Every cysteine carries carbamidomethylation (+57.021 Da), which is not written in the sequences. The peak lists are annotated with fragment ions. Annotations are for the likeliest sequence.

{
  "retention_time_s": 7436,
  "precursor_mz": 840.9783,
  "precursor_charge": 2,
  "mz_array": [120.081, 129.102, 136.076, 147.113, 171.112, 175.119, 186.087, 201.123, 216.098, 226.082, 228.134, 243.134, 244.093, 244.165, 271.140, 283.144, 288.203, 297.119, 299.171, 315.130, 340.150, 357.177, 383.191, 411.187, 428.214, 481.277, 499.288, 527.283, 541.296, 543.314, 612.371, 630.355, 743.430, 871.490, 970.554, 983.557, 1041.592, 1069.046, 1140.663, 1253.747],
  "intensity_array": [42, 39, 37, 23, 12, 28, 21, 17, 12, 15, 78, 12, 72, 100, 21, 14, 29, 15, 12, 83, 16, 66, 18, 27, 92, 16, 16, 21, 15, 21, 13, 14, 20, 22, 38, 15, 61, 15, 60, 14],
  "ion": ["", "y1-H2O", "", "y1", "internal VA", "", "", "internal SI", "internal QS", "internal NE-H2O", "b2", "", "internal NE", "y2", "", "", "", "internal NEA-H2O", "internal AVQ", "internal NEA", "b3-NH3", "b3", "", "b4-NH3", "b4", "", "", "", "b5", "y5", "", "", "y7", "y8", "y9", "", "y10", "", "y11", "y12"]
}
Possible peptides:
1. INEAIVAVQSIIADPK, 99%
PTMs: none | Error: -2.2 ppm | Share of listed intensity explained: 74% | Source protein: RNA transcription, translation and transport factor protein (rtraf, A0A8P4KFZ1) | Precursor neutral mass: 1679.942 Da | Residues the ladder does not order: I1-N2, S10-I11, I12-D14

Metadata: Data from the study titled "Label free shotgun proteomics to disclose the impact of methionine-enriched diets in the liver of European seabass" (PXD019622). The sample under study is from Dicentrarchus labrax. Recorded for this sample: material: liver; time: 85 days of feeding. Enzyme: trypsin. Which instrument? Q Exactive.